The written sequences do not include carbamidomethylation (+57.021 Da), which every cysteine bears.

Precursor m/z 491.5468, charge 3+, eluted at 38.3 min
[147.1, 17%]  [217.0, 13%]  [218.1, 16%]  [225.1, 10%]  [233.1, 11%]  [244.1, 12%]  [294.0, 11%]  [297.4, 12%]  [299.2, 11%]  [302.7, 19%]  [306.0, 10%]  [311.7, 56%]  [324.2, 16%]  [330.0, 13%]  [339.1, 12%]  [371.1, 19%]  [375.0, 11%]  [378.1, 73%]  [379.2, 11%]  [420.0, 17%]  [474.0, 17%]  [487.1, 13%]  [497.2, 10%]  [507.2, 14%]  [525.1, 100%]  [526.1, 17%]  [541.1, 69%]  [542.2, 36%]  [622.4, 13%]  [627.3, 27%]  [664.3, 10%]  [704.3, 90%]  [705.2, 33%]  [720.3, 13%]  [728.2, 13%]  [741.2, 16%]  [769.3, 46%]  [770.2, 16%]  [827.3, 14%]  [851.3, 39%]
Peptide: GEHSGGPFYYCAK (secure)
Mods: only the fixed ones
Theoretical neutral mass: 1471.6190 Da
Explained intensity: 65%
Bond coverage: 8 of 12
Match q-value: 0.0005
Organism: Filifactor alocis
Ions assigned: 525.1 b6 | 704.3 y5 | 378.1 y3 | 541.1 y4 | 311.7 b7(2+) | 769.3 b8 | 851.3 y6 | 705.2 y5+i | 302.7 b7-H2O(2+) | 147.1 y1 | 526.1 b6+i | 770.2 b8+i | 218.1 y2 | 324.2 b3 | 507.2 b6-H2O | 379.2 y3+i

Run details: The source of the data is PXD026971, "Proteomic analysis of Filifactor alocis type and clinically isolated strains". The sample originates from Filifactor alocis. Sample conditions: material: cells; medium: fastidious anaerobe agar; time: 3 days; extract: tryptic digest (PreOmics iST). Proteins were digested with trypsin. Run on Orbitrap Fusion, fragmented with HCD. Fragment tolerance: 0.5 m/z.